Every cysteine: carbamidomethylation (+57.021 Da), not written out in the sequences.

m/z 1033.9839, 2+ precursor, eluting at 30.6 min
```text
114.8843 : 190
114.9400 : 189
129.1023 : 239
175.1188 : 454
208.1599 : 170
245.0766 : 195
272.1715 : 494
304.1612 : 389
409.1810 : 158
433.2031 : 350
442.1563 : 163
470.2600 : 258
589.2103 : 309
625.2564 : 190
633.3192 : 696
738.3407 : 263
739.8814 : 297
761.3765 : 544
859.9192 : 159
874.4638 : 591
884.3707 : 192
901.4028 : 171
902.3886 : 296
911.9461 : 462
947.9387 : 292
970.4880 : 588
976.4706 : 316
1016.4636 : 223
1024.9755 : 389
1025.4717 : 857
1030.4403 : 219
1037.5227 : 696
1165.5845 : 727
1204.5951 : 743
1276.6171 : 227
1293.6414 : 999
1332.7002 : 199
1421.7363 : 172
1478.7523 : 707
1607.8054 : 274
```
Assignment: DESQEGKQQYLQSIEER, probability 0.99
Monoisotopic mass: 2065.9552 Da | Error: -1.0 ppm | Bonds covered: 14 of 16 | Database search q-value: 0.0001 | Taxon: Homo sapiens | Order taken from the database: S3-Q4, S13-I14
Annotation: 175.12 is y1; 304.16 is y2; 433.20 is y3; 633.32 is y5; 761.38 is y6; 874.46 is y7; 1037.52 is y8; 1165.58 is y9; 1293.64 is y10; 1421.74 is y11; 1478.75 is y12; 739.88 is y12++; 1607.81 is y13; 911.95 is y15++; 976.47 is y16++; 245.08 is b2; 589.21 is b5; 902.39 is b8; 1030.44 is b9; 1276.62 is y10-NH3; 859.92 is y14-NH3++; 442.16 is b4-H2O; 884.37 is b8-H2O; 1024.98 is p-H2O++; 1025.47 is p-NH3++

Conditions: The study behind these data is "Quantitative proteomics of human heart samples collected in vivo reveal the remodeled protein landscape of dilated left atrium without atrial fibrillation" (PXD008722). The origin of the sample is Homo sapiens. Sample details: material: right atrium biopsy; clinical group: mitral valve regurgitation; fraction: 10. Digest: trypsin. Instrument: Q Exactive; fragmentation: HCD.